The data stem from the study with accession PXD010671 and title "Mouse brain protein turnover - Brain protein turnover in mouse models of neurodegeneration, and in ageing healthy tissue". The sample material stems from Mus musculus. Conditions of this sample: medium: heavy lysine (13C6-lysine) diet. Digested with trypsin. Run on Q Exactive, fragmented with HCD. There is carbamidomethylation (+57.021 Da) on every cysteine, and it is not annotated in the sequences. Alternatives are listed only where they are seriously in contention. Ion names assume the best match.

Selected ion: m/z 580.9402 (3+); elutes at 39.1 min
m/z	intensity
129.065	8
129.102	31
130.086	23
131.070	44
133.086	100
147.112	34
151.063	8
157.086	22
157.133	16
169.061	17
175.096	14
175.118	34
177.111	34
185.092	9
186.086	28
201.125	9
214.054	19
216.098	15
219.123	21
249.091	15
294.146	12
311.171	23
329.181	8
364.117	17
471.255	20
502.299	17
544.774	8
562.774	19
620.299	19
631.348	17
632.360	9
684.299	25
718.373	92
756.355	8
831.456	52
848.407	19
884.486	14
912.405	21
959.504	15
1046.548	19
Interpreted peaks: y1 at 147.112 | y1-H2O at 129.102 | b2 at 186.086 | y1-NH3 at 130.086 | b11-NH3 at 912.405 | y11-H2O^2 at 562.774 | y12^2 at 620.299 | b2-NH3 at 169.061
Possible peptides:
1. GQGTASPGSVSDLAQTVK, carrying a calcium ion in place of two protons (+37.947 Da) at an undetermined site [40%]
Neutral mass: 1739.799 Da